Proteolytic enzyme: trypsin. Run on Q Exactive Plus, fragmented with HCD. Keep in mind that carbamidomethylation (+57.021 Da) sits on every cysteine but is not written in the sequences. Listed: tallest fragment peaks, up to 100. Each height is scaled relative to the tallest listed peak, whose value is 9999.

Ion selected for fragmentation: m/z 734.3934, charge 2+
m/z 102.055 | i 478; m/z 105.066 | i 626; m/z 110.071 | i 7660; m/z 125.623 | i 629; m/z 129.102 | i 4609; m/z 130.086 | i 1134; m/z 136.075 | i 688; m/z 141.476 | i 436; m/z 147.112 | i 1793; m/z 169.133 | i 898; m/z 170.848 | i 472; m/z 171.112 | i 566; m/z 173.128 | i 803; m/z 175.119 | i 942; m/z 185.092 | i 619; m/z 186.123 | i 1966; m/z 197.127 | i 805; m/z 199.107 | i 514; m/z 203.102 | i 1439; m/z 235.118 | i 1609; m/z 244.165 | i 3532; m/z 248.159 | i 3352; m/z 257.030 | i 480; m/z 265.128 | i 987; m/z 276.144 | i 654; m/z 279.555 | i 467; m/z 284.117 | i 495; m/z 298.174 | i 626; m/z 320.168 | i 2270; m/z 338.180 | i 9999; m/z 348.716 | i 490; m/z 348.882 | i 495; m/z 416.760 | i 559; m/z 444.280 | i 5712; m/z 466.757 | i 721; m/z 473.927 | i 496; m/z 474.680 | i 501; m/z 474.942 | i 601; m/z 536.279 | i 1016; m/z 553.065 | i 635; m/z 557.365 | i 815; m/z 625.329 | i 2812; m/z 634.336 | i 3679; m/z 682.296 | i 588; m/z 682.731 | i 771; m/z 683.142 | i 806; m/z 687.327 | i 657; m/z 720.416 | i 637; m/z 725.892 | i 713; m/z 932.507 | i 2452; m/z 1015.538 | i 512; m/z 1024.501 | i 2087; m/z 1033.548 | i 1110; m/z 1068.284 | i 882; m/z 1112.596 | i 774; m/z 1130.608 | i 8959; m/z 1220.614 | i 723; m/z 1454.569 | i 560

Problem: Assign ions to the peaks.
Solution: 147.11: y1 +K | 248.16: y2 +T | 444.28: y4 +PV | 557.37: y5 +L | 720.42: y6 +Y | 932.51: y8 +PD | 466.76: y8++ | 1033.55: y9 +T | 1130.61: y10 +P | 634.34: y11++ +H | 338.18: b3 +TVH | 536.28: b5 +PT | 1024.50: b9 | 1220.61: b11 +PV | 129.10: y1-H2O | 130.09: y1-NH3 | 1015.54: y9-H2O | 1112.60: y10-H2O | 625.33: y11-H2O++ | 320.17: b3-H2O | 173.13: a2 | 725.89: prec-NH3++ | 169.13: int. PV-CO | 171.11: int. PT-CO | 197.13: int. PV | 199.11: int. PT | 235.12: int. HP | 298.17: int. PVT | 687.33: int. PTPDYL | 110.07: Imm-H | 136.08: Imm-Y

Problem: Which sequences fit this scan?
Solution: TVHPTPDYLPVTK (0.99)

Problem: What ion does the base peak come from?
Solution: m/z 338.180 is due to b3, that is, the first 3 residues (TVH), charge 1+.

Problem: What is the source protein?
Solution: N-acyl-aliphatic-L-amino acid amidohydrolase (AXG93_2175s1240, A0A176W7E3), residues 105 to 117 (other genes whose proteins hold it: 1).

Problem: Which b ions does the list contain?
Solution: b3, b5, b9 and b11.

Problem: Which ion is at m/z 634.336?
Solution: Ion y11++ is the peak at m/z 634.336: the last 11 residues (HPTPDYLPVTK), charge 2+.